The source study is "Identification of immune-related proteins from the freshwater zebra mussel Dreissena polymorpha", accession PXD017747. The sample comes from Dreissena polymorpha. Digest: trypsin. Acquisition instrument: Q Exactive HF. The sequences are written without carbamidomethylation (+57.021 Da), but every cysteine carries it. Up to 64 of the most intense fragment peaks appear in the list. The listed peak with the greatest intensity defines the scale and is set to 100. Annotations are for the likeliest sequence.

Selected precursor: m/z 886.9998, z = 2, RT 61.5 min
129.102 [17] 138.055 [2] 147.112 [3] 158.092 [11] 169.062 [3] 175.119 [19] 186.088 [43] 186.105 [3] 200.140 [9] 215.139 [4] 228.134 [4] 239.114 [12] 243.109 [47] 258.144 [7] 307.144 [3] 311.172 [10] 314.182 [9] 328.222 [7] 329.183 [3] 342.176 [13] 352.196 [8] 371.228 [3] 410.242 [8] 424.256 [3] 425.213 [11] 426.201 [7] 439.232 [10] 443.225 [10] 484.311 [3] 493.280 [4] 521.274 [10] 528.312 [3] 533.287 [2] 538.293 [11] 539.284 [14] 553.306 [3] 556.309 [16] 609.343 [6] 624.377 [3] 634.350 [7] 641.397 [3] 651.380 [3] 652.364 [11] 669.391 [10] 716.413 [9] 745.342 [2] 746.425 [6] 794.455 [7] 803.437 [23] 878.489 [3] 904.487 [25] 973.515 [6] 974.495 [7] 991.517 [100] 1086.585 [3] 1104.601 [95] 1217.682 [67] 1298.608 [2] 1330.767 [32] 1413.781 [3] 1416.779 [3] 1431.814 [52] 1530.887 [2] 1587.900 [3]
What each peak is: 158.09 [a2], 169.06 [b2-NH3], 175.12 [y1], 186.09 [b2], 200.14 [internal-LN-CO], 215.14 [internal-TL], 228.13 [internal-LN], 243.11 [b3], 258.14 [internal-GVT], 311.17 [internal-TLN-H2O], 314.18 [a4], 328.22 [internal-TLL], 329.18 [internal-TLN], 342.18 [b4], 371.23 [internal-GVTL], 425.21 [b5-H2O], 426.20 [b5-NH3], 443.23 [b5], 528.31 [a6], 538.29 [b6-H2O], 539.28 [b6-NH3], 556.31 [b6], 609.34 [y11^2], 641.40 [a7], 651.38 [b7-H2O], 652.36 [b7-NH3], 669.39 [b7], 716.41 [y13^2], 794.46 [y15^2], 803.44 [y7], 878.49 [precursor-NH3^2], 904.49 [y8], 973.52 [y9-H2O], 974.50 [y9-NH3], 991.52 [y9], 1086.59 [y10-H2O], 1104.60 [y10], 1217.68 [y11], 1330.77 [y12], 1431.81 [y13], 1530.89 [y14], 1587.90 [y15]
Potential peptides:
1) NAGVTLLISTGTLNKDR | 99%
Theoretical neutral mass: 1771.9792 Da | Matched intensity: 86% | Backbone bonds with an ion: 10 of 16 | Protein match: NTR domain-containing protein (DPMN_172131, A0A9D4E2J1) | Protein positions: 634-650 | Protein's organism: Dreissena polymorpha